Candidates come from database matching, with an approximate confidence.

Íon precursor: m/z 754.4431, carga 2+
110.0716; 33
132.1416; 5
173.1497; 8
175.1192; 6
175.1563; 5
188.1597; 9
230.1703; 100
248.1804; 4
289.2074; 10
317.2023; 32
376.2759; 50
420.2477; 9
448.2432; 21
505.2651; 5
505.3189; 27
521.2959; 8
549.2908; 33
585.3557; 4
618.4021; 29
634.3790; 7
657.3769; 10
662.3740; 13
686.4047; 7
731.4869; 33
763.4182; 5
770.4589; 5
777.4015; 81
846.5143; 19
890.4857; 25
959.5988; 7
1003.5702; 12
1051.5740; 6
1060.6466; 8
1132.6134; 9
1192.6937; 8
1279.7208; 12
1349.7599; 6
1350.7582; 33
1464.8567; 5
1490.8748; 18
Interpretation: (tmt)-SMTIDILEK(tmt)
Chance of being right: 99%
Other contenders: none close
PTMs: a TMT 6/10/11-plex tag on the N-terminus and a TMT 6/10/11-plex tag on K9
Theoretical neutral mass: 1506.8733 Da
Precursor mass error: -1.1 ppm
Matched intensity: 73%
Cleavages seen: 8 of 8
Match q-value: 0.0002
Precursor neutral mass: 1506.872 Da
Stretches of unproven order: none
What each peak is: 230.1703 is tag ion, 289.2074 is a1, 317.2023 is b1, 376.2759 is y1, 420.2477 is a2, 448.2432 is b2, 505.3189 is y2, 521.2959 is a3, 549.2908 is b3, 618.4021 is y3, 634.3790 is a4, 662.3740 is b4, 731.4869 is y4, 777.4015 is b5, 846.5143 is y5, 890.4857 is b6, 959.5988 is y6, 1003.5702 is b7, 1060.6466 is y7, 1132.6134 is b8

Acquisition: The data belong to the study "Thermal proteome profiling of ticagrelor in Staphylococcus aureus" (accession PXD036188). Material from Staphylococcus aureus was analysed. Sample conditions: tmt mix: ticagrelor doses and temperatures (2D thermal proteome profiling). Digest: trypsin. Data were collected on Q Exactive.